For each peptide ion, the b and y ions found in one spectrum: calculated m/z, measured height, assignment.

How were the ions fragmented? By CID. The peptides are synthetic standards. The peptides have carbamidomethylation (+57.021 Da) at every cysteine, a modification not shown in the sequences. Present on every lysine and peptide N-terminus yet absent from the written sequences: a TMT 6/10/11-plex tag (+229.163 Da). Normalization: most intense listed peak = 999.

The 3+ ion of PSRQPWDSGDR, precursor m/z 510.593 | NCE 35
> Mz:175.119, h:150, ann:y1+
> Mz:285.682, h:110, ann:b3++
> Mz:347.167, h:10, ann:y3+
> Mz:349.711, h:70, ann:b4++
> Mz:398.237, h:10, ann:b5++
> Mz:414.255, h:30, ann:b2+
> Mz:416.683, h:50, ann:y7++
> Mz:434.199, h:480, ann:y4+
> Mz:491.277, h:50, ann:b6++
> Mz:549.226, h:719, ann:y5+
> Mz:570.356, h:50, ann:b3+
> Mz:592.307, h:20, ann:b8++
> Mz:620.817, h:30, ann:b9++
> Mz:678.331, h:999, ann:b10++
> Mz:698.415, h:10, ann:b4+
> Mz:735.306, h:30, ann:y6+
> Mz:832.358, h:90, ann:y7+
> Mz:960.417, h:10, ann:y8+

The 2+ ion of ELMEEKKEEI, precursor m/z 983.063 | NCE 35
> Mz:359.213, h:80, ann:b1+
> Mz:472.297, h:100, ann:b2+
> Mz:552.855, h:60, ann:y5++
> Mz:603.337, h:110, ann:b3+
> Mz:609.844, h:10, ann:b6++
> Mz:617.376, h:80, ann:y6++
> Mz:681.898, h:40, ann:y7++
> Mz:732.380, h:150, ann:b4+
> Mz:747.445, h:170, ann:y4+
> Mz:788.473, h:260, ann:b7++
> Mz:803.960, h:350, ann:y9++
> Mz:852.994, h:519, ann:b8++
> Mz:861.423, h:190, ann:b5+
> Mz:917.515, h:999, ann:b9++
> Mz:1104.703, h:210, ann:y5+
> Mz:1218.680, h:90, ann:b6+
> Mz:1233.745, h:140, ann:y6+
> Mz:1362.788, h:110, ann:y7+
> Mz:1493.829, h:100, ann:y8+
> Mz:1606.913, h:70, ann:y9+

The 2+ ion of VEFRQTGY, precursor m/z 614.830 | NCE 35
> Mz:182.081, h:60, ann:y1+
> Mz:239.103, h:90, ann:y2+
> Mz:329.239, h:260, ann:b1+
> Mz:340.150, h:40, ann:y3+
> Mz:381.229, h:360, ann:b4++
> Mz:445.258, h:200, ann:b5++
> Mz:450.714, h:110, ann:y7++
> Mz:458.281, h:999, ann:b2+
> Mz:468.209, h:50, ann:y4+
> Mz:495.782, h:170, ann:b6++
> Mz:524.293, h:500, ann:b7++
> Mz:605.350, h:470, ann:b3+
> Mz:624.310, h:70, ann:y5+
> Mz:761.451, h:150, ann:b4+
> Mz:771.378, h:909, ann:y6+
> Mz:889.509, h:20, ann:b5+
> Mz:900.421, h:450, ann:y7+
> Mz:990.557, h:10, ann:b6+
> Mz:1047.578, h:20, ann:b7+

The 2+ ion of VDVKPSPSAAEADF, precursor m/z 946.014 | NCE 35
> Mz:329.239, h:30, ann:b1+
> Mz:444.266, h:140, ann:b2+
> Mz:543.334, h:40, ann:b3+
> Mz:634.884, h:50, ann:b8++
> Mz:670.403, h:110, ann:b9++
> Mz:705.922, h:180, ann:b10++
> Mz:770.443, h:440, ann:b11++
> Mz:805.961, h:330, ann:b12++
> Mz:807.352, h:50, ann:y8+
> Mz:863.475, h:999, ann:b13++
> Mz:894.384, h:10, ann:y9+
> Mz:900.592, h:210, ann:b4+
> Mz:991.437, h:100, ann:y10+
> Mz:1084.677, h:40, ann:b6+
> Mz:1339.799, h:10, ann:b9+
> Mz:1348.695, h:30, ann:y11+
> Mz:1447.763, h:90, ann:y12+
> Mz:1562.790, h:20, ann:y13+